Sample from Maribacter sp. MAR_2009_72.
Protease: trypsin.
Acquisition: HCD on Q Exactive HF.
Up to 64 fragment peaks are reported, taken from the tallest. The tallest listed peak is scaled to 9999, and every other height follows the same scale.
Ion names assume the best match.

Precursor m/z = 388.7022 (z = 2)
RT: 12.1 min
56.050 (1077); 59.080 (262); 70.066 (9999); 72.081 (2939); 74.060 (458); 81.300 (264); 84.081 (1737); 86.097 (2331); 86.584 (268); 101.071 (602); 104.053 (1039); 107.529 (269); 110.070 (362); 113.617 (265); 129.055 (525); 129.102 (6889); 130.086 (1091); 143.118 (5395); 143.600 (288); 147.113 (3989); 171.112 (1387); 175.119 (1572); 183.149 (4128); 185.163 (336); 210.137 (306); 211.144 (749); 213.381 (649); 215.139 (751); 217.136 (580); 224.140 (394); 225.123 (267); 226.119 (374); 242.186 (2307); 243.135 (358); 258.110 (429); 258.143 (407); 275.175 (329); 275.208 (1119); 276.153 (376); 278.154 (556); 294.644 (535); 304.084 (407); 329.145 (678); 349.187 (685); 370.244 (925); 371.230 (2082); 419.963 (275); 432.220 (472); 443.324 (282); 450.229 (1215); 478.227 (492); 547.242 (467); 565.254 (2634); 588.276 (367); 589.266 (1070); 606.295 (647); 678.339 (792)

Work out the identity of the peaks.
y(1) at 147.11, y(2) at 278.15, y(3) at 349.19, y(4) at 478.23, y(5) at 606.30, b(2) at 171.11, y(1)-H2O at 129.10, y(1)-NH3 at 130.09, y(5)-H2O at 588.28, y(5)-NH3 at 589.27, y(5)-H2O^2 at 294.64, a(2) at 143.12, internal QEA at 329.15, immonium V at 72.08, immonium K-NH3 at 84.08, immonium Q at 101.07, immonium M at 104.05

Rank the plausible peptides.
{"AVQEAMK": 0.98}

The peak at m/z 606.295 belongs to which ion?
That peak, m/z 606.295, is y(5): the last 5 residues (QEAMK), charge 1+.